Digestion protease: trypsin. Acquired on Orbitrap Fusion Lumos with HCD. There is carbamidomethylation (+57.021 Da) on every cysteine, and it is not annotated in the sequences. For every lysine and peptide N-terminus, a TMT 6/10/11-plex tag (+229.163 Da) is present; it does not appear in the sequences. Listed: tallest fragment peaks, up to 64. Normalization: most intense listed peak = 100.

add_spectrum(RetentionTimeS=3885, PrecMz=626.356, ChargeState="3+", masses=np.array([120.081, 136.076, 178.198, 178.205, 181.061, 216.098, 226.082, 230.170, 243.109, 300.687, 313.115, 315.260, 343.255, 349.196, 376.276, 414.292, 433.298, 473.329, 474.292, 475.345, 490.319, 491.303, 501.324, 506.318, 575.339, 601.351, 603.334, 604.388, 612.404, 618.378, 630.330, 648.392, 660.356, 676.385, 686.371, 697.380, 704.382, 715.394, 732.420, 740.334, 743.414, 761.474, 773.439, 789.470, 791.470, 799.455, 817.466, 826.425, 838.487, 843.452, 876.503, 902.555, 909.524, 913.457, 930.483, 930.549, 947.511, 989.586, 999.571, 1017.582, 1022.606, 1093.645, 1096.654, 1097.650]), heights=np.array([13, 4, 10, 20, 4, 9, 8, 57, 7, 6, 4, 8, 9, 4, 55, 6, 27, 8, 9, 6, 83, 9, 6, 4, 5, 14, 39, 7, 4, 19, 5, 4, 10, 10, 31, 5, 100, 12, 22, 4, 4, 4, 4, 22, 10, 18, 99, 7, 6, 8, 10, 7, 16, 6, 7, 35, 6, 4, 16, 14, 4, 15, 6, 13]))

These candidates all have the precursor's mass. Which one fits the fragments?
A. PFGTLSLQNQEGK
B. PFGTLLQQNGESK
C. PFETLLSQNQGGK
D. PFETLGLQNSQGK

C, sequence PFETLLSQNQGGK. Matching b and y ions: 3 for A, 2 for B, 12 for C and 7 for D.

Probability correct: 0.99
What each peak is: 120.081 is Imm-F; 216.098 is internal-SQ; 230.170 is tag ion; 243.109 is internal-QN; 376.276 is y1; 433.298 is y2; 474.292 is b2; 490.319 is y3; 575.339 is a3; 601.351 is y4-NH3; 603.334 is b3; 618.378 is y4; 676.385 is a4; 686.371 is b4-H2O; 704.382 is b4; 715.394 is y5-NH3; 732.420 is y5; 789.470 is a5; 799.455 is b5-H2O; 817.466 is b5; 843.452 is y6-NH3; 902.555 is a6; 930.483 is y7-NH3; 930.549 is b6; 947.511 is y7; 989.586 is a7; 999.571 is b7-H2O; 1017.582 is b7